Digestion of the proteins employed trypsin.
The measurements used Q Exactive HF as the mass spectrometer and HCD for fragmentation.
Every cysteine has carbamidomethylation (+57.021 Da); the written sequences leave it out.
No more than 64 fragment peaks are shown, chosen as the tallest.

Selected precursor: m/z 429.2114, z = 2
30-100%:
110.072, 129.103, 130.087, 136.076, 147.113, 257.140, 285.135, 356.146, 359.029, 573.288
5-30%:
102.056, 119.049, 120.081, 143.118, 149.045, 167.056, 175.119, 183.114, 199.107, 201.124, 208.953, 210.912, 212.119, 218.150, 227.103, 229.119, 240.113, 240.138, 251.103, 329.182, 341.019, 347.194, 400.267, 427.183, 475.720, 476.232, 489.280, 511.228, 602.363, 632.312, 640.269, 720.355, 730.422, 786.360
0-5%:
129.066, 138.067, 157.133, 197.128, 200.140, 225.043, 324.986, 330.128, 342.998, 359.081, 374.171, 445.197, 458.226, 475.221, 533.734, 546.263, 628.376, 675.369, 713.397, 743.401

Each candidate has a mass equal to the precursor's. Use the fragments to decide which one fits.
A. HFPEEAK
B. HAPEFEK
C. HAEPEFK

Candidate A, HFPEEAK. Matching the b and y ions to the spectrum gives 9 for A, 2 for B and 2 for C.

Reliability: confident
Assignments:
- H immonium, 110.07
- a2, 257.14
- b2, 285.14
- y1-H2O, 129.10
- y5, 573.29
- y1-NH3, 130.09
- y1, 147.11
- int. PEE, 356.15
- y2, 218.15
- int. PE, 227.10
- F immonium, 120.08
- y6, 720.36
- int. PEEA, 427.18
- y3-H2O, 329.18
- y3, 347.19
- int. PE-CO, 199.11
- y2-NH3, 201.12
- y4, 476.23
- E immonium, 102.06
- b5, 640.27
- b4, 511.23
- int. EEA, 330.13
- y2-H2O, 200.14
- y4-H2O, 458.23
- int. FPE, 374.17